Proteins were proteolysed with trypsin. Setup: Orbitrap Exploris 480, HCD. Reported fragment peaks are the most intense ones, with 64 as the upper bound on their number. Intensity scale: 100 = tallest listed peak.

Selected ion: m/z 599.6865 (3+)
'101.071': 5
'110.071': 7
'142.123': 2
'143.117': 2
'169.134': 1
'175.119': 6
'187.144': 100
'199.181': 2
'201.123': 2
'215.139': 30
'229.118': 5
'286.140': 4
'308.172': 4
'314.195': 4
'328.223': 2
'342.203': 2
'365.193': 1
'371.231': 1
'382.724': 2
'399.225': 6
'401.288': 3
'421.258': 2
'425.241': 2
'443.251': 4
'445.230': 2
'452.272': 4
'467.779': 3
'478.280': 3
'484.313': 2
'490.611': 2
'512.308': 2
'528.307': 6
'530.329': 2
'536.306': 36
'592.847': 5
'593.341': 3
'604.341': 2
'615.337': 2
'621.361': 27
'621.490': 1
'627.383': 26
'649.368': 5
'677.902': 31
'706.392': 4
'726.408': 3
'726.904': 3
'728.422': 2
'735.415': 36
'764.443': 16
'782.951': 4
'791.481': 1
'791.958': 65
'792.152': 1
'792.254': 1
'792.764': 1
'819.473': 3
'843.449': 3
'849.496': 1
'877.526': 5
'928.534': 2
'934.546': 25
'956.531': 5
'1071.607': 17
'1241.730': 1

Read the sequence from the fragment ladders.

The precursor ion at m/z 599.6865 carries charge 3+, so its neutral mass is 1796.038 Da.

y ions, from the C-terminus, starting at water plus a proton (19.018):
y1 175.119: +156.101 = R
y3 401.288: +226.169 = perhaps L/I + L/I
y4 530.329: +129.041 = E
y5 627.383: +97.054 = P
y6 764.443: +137.060 = H
y7 877.526: +113.083 = L/I
y8 934.546: +57.020 = G
y9 1071.607: +137.061 = H
From the last y ion up to MH+: 725.44 = an unassigned stretch

Stepping through the b ions from the N-terminus, beginning from a proton (1.007):
b2 215.139: +214.132 = tentatively L/I + T, order unknown
b3 328.223: +113.084 = L/I
b4 443.251: +115.028 = D

Across the two ladders, b 443.251 to the complement of y 1071.607: 283.19 = an unassigned stretch

Reading, N- to C-terminus: (214.132 Da)LD(283.19 Da)HGLHPE(226.169 Da)R (unresolved stretches are given as masses). Mass does not tell L from I, so L stands for either.

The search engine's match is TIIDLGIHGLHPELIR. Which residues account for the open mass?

214.132: TI, 214.132 by calculation
283.19: LGI, 283.190 by calculation
226.169: LI, 226.168 by calculation
Peptide mass: 1796.031 Da (calculated).

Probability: 0.99
Fragment assignments: 110.071 [immonium H]; 175.119 [y1]; 187.144 [a2]; 201.123 [internal ID-CO]; 215.139 [b2]; 229.118 [internal ID]; 286.140 [internal DLG]; 308.172 [internal GIH]; 314.195 [y5++]; 328.223 [b3]; 342.203 [internal IID]; 365.193 [internal GIHG]; 382.724 [y6++]; 399.225 [internal IDLG]; 401.288 [y3]; 421.258 [internal LGIH]; 425.241 [b4-H2O]; 443.251 [b4]; 445.230 [internal HGLH]; 467.779 [y8++]; 490.611 [y13+++]; 528.307 [y14+++]; 530.329 [y4]; 536.306 [y9++]; 592.847 [y10++]; 621.361 [y11++]; 627.383 [y5]; 677.902 [y12++]; 726.408 [y13-H2O++]; 726.904 [y13-NH3++]; 735.415 [y13++]; 764.443 [y6]; 782.951 [y14-H2O++]; 791.958 [y14++]; 877.526 [y7]; 934.546 [y8]; 1071.607 [y9]